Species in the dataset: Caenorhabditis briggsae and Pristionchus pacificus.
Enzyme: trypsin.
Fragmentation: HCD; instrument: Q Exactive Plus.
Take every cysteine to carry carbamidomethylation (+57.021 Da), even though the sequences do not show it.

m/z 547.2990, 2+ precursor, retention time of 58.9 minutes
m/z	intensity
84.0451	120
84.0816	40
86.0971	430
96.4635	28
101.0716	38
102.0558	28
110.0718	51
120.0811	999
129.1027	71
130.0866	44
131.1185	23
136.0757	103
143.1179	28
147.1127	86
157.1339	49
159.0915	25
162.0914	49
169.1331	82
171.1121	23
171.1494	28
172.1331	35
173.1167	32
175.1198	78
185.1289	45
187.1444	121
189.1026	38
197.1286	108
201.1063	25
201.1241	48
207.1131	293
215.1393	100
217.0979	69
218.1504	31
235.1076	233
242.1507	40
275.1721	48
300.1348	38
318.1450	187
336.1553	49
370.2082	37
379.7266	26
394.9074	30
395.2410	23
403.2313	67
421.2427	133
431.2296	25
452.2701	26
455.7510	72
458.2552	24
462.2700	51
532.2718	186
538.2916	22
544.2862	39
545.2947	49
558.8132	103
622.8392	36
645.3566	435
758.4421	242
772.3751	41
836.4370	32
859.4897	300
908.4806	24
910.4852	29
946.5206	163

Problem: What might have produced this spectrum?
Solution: FSTLLEQGAK
Conf.: near certain

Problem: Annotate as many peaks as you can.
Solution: 147.1127 = y1, 218.1504 = y2, 275.1721 = y3, 403.2313 = y4, 532.2718 = y5, 645.3566 = y6, 758.4421 = y7, 379.7266 = y7 2+, 859.4897 = y8, 946.5206 = y9, 235.1076 = b2, 336.1553 = b3, 129.1027 = y1-H2O, 130.0866 = y1-NH3, 201.1241 = y2-NH3, 421.2427 = y8-H2O 2+, 217.0979 = b2-H2O, 318.1450 = b3-H2O, 431.2296 = b4-H2O, 207.1131 = a2, 538.2916 = p-H2O 2+, 187.1444 = int. TL-CO, 197.1286 = int. TL-H2O, 215.1393 = int. TL, 84.0451 = imm. E-H2O, 84.0816 = imm. K-NH3, 86.0971 = imm. L/I, 101.0716 = imm. Q, 102.0558 = imm. E, 120.0811 = imm. F

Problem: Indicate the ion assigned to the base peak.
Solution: The peak at m/z 120.0811 is the ion imm. F, which here means the immonium ion of phenylalanine.

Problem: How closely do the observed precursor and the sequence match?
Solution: The calculated m/z equals 547.2980; accordingly, the error equals +1.8 ppm.

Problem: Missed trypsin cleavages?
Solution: No.